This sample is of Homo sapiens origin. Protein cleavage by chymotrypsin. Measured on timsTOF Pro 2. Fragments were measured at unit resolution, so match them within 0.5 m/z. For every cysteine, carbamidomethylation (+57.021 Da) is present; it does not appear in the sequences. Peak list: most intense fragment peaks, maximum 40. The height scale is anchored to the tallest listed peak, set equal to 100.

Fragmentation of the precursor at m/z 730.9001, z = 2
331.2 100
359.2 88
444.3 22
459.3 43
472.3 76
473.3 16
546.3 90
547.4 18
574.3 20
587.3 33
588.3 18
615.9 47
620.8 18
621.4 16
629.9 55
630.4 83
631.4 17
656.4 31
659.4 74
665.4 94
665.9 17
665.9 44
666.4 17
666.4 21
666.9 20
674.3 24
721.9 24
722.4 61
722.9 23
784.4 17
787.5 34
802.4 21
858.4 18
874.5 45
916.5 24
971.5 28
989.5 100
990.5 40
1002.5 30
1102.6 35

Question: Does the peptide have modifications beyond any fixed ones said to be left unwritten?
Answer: No, none.

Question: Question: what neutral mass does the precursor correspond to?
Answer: Multiplying (m/z − 1.00728) by 2 gives a neutral mass of 1459.786 Da.

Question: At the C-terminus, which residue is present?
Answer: The residue is leucine or isoleucine (L/I).

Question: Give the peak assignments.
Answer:
331.2 y3
459.3 y4
546.3 y5
659.4 y6
787.5 y7
874.5 y8
989.5 y9
1102.6 y10
359.2 b4
472.3 b5
587.3 b6
674.3 b7
802.4 b8
1002.5 b10
629.9 b12²⁺
665.4 b13²⁺
971.5 y9-H2O
656.4 b7-H2O
784.4 b8-H2O
444.3 a5
721.9 precursor-H2O²⁺
473.3 b5+i
547.4 y5+i
990.5 y9+i

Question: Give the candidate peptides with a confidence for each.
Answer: {"TSGIIDSQISKQAL": 0.99}

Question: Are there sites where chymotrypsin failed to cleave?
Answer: None present.

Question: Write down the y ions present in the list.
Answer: y3, y4, y5, y6, y7, y8, y9 and y10.

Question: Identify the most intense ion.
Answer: m/z 331.2 is due to y3, that is, the last 3 residues (QAL), charge 1+.

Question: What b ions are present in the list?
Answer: b4, b5, b6, b7, b8, b10, b12 and b13.